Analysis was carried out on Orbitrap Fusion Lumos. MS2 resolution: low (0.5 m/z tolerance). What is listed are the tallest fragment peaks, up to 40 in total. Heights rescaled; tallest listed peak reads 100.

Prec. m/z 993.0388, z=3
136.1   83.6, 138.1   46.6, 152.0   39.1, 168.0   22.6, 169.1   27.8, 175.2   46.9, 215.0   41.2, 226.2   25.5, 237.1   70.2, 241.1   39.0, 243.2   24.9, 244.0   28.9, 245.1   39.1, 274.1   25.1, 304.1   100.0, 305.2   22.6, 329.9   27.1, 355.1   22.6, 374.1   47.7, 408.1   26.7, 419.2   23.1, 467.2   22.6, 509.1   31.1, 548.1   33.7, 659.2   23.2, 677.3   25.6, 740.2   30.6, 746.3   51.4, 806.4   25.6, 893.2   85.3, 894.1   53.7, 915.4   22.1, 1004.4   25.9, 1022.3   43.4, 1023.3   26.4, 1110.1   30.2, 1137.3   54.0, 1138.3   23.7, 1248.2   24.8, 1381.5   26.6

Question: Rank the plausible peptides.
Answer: TYEDM(+15.99)TLEELEENEDEFS(+79.97)EEDER [0.99]

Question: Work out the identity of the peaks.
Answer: 136.1 is Y immonium, 175.2 is y1, 237.1 is a2, 304.1 is y2, 419.2 is y3, 509.1 is b4, 548.1 is y4, 659.2 is y5-H2O, 677.3 is y5, 740.2 is y11 2+, 746.3 is y6-H3PO4, 893.2 is y7-H3PO4, 894.1 is y7-H3PO4 isotope, 1022.3 is y8-H3PO4, 1023.3 is y8-H3PO4 isotope, 1137.3 is y9-H3PO4, 1138.3 is y9-H3PO4 isotope